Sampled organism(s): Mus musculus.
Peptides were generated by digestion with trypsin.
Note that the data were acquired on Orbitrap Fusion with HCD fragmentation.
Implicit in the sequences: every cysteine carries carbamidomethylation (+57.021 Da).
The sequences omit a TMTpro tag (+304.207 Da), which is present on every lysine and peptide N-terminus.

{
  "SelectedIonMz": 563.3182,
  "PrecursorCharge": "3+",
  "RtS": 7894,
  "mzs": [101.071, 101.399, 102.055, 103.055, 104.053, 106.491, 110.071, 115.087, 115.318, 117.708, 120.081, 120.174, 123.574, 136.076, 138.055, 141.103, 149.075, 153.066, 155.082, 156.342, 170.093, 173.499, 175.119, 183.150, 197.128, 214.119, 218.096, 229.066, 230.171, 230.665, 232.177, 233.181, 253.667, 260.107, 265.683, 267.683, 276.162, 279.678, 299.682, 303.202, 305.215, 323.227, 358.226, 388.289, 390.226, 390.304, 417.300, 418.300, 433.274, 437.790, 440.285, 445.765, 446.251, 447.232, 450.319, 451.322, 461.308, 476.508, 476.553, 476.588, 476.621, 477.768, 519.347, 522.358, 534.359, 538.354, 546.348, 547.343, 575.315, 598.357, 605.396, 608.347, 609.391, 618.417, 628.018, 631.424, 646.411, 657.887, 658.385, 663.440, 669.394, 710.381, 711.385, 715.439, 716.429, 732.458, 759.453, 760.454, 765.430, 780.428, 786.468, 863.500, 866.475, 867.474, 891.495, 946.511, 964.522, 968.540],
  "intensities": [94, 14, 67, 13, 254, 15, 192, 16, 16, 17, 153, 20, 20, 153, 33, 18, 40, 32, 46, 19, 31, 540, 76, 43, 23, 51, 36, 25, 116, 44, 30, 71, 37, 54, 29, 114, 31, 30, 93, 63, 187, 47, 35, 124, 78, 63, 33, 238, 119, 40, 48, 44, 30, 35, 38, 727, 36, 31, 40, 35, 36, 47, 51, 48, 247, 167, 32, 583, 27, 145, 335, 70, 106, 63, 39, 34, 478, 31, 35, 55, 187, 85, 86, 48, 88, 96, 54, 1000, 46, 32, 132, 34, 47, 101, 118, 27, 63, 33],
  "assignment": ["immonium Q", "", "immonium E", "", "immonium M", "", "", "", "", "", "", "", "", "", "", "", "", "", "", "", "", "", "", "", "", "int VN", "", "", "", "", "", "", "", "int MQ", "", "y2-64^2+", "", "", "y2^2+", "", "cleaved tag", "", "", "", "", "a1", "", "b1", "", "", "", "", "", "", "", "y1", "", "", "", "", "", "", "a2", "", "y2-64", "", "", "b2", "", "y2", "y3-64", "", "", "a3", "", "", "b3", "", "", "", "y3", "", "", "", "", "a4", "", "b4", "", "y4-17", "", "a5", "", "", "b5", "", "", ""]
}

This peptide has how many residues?
Length: 9 residues.

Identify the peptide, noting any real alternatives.
LEVNMQAM[+15.9949]K - confident

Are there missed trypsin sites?
Count: 0.

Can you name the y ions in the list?
y1, y2 and y3.